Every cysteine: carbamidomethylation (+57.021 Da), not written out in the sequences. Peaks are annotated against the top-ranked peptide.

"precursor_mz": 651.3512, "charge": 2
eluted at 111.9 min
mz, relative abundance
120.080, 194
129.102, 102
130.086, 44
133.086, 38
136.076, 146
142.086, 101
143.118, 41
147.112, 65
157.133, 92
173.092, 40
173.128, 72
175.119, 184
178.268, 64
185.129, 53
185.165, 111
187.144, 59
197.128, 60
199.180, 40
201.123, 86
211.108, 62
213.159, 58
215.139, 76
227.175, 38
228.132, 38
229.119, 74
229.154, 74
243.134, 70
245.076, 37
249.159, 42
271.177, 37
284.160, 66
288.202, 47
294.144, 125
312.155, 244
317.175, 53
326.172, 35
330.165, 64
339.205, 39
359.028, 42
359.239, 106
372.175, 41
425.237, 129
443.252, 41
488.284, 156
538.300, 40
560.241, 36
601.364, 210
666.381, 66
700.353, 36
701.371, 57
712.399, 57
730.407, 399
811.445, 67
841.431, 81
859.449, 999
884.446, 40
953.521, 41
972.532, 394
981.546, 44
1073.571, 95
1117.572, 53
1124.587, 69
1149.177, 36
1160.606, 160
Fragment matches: y7 at 859.45; y6 at 730.41; y8 at 972.53; b3-H2O at 312.16; y5 at 601.36; y1 at 175.12; y10 at 1160.61; y4 at 488.28; b4-H2O at 425.24; y3 at 359.24; b1 at 142.09; y9 at 1073.57; AI-CO internal at 157.13; a2 at 201.12; y7-H2O at 841.43; TL internal at 215.14; b2 at 229.12; LE internal at 243.13; b3 at 330.17; b2-H2O at 211.11; TL-H2O internal at 197.13; TL-CO internal at 187.14; y6-H2O at 712.40; AI internal at 185.13; y2 at 288.20; LEE internal at 372.18; b4 at 443.25; y2-NH3 at 271.18
Rank 1: [+42.0106]-VSTLEELEAIR (0.99)
Mods: acetylation on the N-terminus | Formula: C56H96N14O21 | Calculated monoisotopic mass: 1300.6874 Da | Matched intensity: 66% | Cleavages seen: 10 of 10 | Observed mass: 1300.688 Da | Residues the ladder does not order: none

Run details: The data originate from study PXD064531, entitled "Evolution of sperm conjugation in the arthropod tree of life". The sample: organism: Cuerna striata; material: spermatostyles (pooled from several males); extract: SDS-PAGE gel slice, in-gel tryptic digest; fraction: gel slice 4. Protease for the digest: trypsin. The instrument used was Orbitrap Fusion Lumos.